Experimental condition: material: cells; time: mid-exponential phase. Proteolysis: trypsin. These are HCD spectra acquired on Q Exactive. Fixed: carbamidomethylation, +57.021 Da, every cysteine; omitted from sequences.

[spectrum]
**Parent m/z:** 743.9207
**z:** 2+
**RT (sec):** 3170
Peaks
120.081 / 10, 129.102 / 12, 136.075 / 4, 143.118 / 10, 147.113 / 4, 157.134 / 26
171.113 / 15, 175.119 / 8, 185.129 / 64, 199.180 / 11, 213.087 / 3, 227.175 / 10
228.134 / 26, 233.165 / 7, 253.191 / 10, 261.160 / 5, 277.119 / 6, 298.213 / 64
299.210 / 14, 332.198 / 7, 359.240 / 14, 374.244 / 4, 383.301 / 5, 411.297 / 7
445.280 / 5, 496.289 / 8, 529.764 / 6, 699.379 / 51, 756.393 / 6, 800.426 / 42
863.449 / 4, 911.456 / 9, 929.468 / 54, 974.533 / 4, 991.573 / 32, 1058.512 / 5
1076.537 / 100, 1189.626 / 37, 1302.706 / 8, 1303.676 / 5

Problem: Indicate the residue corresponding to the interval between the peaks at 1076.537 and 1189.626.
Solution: Gap: 113.089 | Match: leucine or isoleucine (L/I) | Residue mass: 113.084

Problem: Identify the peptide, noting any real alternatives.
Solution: ALLLFETPQDALR
ID confidence: high, 99%

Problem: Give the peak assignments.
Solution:
  175.12 y1
  359.24 y3
  699.38 y6
  800.43 y7
  929.47 y8
  1076.54 y9
  1189.63 y10
  1302.71 y11
  185.13 b2
  298.21 b3
  411.30 b4
  911.46 y8-18
  529.76 y9-18^2
  157.13 a2
  383.30 a4
  199.18 internal LL-28
  227.18 internal LL
  233.17 internal LF-28
  261.16 internal LF
  277.12 internal FE
  374.24 internal LLF
  120.08 immonium F

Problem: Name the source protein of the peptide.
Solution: PTS system mannose-specific EIIAB component (ANACAC_03618, B0MJ13, Anaerostipes caccae), residues 242 to 254.

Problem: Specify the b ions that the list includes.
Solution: b2, b3 and b4.

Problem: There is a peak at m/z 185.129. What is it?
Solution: The peak at m/z 185.129 is assigned to b2, which represents the first 2 residues (AL), charge 1+.